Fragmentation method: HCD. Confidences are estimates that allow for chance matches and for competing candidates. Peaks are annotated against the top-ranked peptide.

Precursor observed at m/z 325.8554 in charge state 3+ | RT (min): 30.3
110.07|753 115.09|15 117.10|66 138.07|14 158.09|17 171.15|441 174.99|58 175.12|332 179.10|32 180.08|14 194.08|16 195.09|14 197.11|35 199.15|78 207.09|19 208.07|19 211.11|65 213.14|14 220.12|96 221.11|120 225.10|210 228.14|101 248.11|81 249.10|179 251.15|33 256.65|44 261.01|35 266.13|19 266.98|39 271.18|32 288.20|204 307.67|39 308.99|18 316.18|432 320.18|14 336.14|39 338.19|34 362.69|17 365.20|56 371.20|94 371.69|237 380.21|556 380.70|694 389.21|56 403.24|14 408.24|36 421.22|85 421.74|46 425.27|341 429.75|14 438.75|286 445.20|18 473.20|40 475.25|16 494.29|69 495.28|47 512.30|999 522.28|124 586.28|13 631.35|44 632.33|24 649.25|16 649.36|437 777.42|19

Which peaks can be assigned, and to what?
175.12 (y1 +R) | 288.20 (y2 +L) | 425.27 (y3 +H) | 213.14 (y3²⁺) | 512.30 (y4 +S) | 256.65 (y4²⁺) | 649.36 (y5 +H) | 777.42 (y6 +Q) | 389.21 (y6²⁺) | 438.75 (y7²⁺ +V) | 199.15 (b2 +VV) | 158.09 (y1-NH3) | 271.18 (y2-NH3) | 408.24 (y3-NH3) | 494.29 (y4-H2O) | 631.35 (y5-H2O) | 632.33 (y5-NH3) | 316.18 (y5-H2O²⁺) | 380.21 (y6-H2O²⁺) | 380.70 (y6-NH3²⁺) | 429.75 (y7-H2O²⁺) | 171.15 (a2) | 197.11 (internal HS-CO) | 207.09 (internal HS-H2O) | 225.10 (internal HS) | 228.14 (internal VQ) | 251.15 (internal HL) | 266.13 (internal QH) | 320.18 (internal SHL-H2O) | 338.19 (internal SHL) | 365.20 (internal VQH) | 475.25 (internal HSHL) | 110.07 (Imm-H)

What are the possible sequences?
VVQHSHLR (prob. 0.99)

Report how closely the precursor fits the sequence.
theoretical_mz=325.8543; error=+3.5 ppm.

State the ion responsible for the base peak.
m/z 512.30 is due to y4, that is, the last 4 residues (SHLR), charge 1+.

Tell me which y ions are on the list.
y1, y2, y3, y4, y5, y6 and y7.

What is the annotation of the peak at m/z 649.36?
The m/z 649.36 peak is y5, meaning the last 5 residues (HSHLR), charge 1+.